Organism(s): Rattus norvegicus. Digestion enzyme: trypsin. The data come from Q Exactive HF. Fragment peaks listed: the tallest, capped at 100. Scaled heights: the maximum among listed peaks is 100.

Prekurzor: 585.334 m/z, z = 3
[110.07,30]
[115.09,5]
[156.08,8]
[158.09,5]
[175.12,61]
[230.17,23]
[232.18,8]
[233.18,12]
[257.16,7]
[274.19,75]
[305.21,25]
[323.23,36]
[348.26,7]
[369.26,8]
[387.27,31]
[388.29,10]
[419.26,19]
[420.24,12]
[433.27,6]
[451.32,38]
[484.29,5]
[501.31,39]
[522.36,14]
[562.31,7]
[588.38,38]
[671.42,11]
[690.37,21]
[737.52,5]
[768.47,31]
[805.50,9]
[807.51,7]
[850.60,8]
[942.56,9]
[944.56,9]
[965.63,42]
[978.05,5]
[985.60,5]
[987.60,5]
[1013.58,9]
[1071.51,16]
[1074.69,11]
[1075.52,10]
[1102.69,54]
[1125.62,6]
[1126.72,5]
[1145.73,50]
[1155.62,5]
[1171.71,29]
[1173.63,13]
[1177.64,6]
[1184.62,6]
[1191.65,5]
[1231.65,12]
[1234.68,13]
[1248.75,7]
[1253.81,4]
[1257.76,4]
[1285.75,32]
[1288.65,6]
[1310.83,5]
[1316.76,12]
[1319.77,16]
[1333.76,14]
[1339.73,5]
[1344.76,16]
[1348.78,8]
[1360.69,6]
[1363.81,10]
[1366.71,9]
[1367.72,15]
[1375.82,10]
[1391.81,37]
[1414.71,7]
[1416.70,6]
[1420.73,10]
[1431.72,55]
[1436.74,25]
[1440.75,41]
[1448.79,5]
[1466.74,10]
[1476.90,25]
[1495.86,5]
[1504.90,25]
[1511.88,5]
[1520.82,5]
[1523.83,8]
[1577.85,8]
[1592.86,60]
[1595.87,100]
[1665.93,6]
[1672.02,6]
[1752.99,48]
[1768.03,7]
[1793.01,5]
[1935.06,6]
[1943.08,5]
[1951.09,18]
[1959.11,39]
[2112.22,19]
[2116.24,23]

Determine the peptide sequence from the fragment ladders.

From precursor m/z 585.334 and charge 3+, the neutral mass comes to 1752.980 Da.

We read the y series from the C-terminus, starting from water plus a proton (19.018):
y1 175.12: +156.10 = R
y2 274.19: +99.07 = V
y3 387.27: +113.08 = L/I
y4 501.31: +114.04 = N
The gap from the last y ion to the whole peptide (MH+) is 1252.68, which corresponds to a gap (residues unknown)

b ladder from the N-terminus, baseline proton = 1.007:
b1 737.52: +736.51 = K(+304.21) with the terminal +304.21
b2 850.60: +113.08 = L/I
b3 965.63: +115.03 = D
b4 1102.69: +137.06 = H
b(n) 1367.72: +265.03 = a gap (residues unknown)
End of the b ladder to MH+ - H2O: 368.26 = a gap (residues unknown)

Across the two ladders, b 1102.69 to the complement of y 501.31: 150.99 = C(+47.98)

Record: peptide (+304.21)-K(+304.21)LDHC(+47.98)NIVR, matched; mass 1752.980 Da, calculated. The masses do not tell L from I, so that choice is not read from the ladders.

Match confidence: 90%
Peak assignments: 110.07 [Imm-H], 158.09 [y1-NH3], 175.12 [y1], 257.16 [y2-NH3], 274.19 [y2], 305.21 [cleaved tag], 369.26 [b1++], 387.27 [y3], 484.29 [y4-NH3], 501.31 [y4], 737.52 [b1], 850.60 [b2], 965.63 [b3], 1074.69 [a4], 1102.69 [b4], 1339.73 [a6], 1367.72 [b6]